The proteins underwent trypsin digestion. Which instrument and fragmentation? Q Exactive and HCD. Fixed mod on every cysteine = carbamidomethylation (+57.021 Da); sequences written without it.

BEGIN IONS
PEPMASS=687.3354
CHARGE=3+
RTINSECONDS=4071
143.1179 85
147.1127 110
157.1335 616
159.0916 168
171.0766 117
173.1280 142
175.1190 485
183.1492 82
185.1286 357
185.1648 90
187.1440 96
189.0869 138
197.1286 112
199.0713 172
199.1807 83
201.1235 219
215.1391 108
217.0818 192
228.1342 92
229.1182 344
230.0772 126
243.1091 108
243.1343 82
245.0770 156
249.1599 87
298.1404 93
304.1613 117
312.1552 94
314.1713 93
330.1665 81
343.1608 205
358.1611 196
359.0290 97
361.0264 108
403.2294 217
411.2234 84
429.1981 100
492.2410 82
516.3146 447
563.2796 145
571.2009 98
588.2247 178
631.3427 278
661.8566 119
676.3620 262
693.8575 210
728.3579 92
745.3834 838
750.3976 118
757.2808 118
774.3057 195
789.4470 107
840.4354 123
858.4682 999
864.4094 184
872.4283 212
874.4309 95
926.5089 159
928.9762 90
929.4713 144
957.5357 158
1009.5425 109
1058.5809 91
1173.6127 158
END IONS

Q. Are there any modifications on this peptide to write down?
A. No reportable modification.

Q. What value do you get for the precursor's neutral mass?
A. 2058.984 Da [(m/z − 1.00728) × 3].

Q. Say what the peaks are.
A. {"159.0916": "imm. W", "173.1280": "internal TV-CO", "175.1190": "y(1)+", "189.0869": "a(2)+", "199.0713": "b(2)-H2O+", "201.1235": "internal TV", "217.0818": "b(2)+", "228.1342": "internal LN", "229.1182": "internal ID", "230.0772": "internal DN", "243.1091": "internal NQ", "304.1613": "y(2)+", "312.1552": "internal IDT-H2O", "330.1665": "internal IDT", "343.1608": "internal LND", "403.2294": "y(3)+", "516.3146": "y(4)+", "571.2009": "b(5)-NH3+", "588.2247": "b(5)+", "631.3427": "y(5)+", "728.3579": "y(6)-NH3+", "745.3834": "y(6)+", "757.2808": "b(6)-NH3+", "774.3057": "b(6)+", "858.4682": "y(7)+", "957.5357": "y(8)+", "1058.5809": "y(9)+", "1173.6127": "y(10)+"}

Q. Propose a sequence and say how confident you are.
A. {"TDNQEWIDTVLNDLVER": 0.99}

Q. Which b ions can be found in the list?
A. b2, b5 and b6.

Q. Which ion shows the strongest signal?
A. At m/z 858.4682 the ion is y(7)+, which denotes the last 7 residues (LNDLVER), charge 1+.

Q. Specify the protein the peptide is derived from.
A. Regulatory protein RecX (VSAL_II0944, B6ESK7), residues 42 to 58.